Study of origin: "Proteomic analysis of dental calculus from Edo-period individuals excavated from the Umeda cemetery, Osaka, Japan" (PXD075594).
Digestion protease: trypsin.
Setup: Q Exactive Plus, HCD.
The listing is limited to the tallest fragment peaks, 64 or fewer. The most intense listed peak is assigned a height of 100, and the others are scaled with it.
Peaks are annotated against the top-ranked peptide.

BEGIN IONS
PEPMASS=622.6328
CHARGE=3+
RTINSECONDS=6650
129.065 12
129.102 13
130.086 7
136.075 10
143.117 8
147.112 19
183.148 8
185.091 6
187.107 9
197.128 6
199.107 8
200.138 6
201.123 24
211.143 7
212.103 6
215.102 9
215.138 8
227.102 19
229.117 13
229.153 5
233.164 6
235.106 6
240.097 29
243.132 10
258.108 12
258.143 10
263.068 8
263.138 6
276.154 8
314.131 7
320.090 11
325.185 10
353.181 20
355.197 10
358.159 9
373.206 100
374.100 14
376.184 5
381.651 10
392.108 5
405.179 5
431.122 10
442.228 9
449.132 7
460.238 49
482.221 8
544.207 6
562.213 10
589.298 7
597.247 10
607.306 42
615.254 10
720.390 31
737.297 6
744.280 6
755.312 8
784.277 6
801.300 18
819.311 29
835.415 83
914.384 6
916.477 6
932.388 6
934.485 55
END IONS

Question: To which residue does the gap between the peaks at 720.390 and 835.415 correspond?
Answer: Between the peaks lies a gap of 115.025, matching aspartate (D), for which the residue mass is 115.027.

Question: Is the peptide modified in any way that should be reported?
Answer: Yes. To be listed: deamidation on Q4 and oxidation on M6.

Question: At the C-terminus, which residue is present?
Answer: Lysine, K.

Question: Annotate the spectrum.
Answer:
ion	m/z
y1	147.112
y2	276.154
y3	373.206
y3^2	187.107
y4	460.238
y5	607.306
y6	720.390
y7	835.415
y8	934.485
b2	258.108
b5	615.254
b7	819.311
y1-H2O	129.102
y1-NH3	130.086
y2-H2O	258.143
y3-H2O	355.197
y4-H2O	442.228
y5-H2O	589.298
y8-H2O	916.477
b2-H2O	240.097
b3-H2O	353.181
b4-H2O	482.221
b5-H2O	597.247
b6-H2O	744.280
b7-H2O	801.300
b8-H2O	914.384
int SP	185.091
int PE-CO	199.107
int DL-CO	201.123
int VD	215.102
int LQ[Deamidated]-CO	215.138
int PE	227.102
int DL	229.117
int FS	235.106
int LQ[Deamidated]	243.132
int DM[Oxidation]	263.068
int SPE	314.131
int DM[Oxidation]G	320.090
int LQ[Deamidated]D	358.159
int DLF	376.184
int Q[Deamidated]DM[Oxidation]	392.108
int Q[Deamidated]DM[Oxidation]G	449.132

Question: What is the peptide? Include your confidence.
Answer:
1) EQLQ[Deamidated]DM[Oxidation]GLVDLFSPEK - 0.98

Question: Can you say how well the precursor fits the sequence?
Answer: That is an error of +0.1 ppm, since the calculated m/z is 622.6328.

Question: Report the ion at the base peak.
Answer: mz=373.206; ion=y3; description=the last 3 residues (PEK), charge 1+

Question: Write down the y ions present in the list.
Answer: y1, y2, y3, y4, y5, y6, y7 and y8.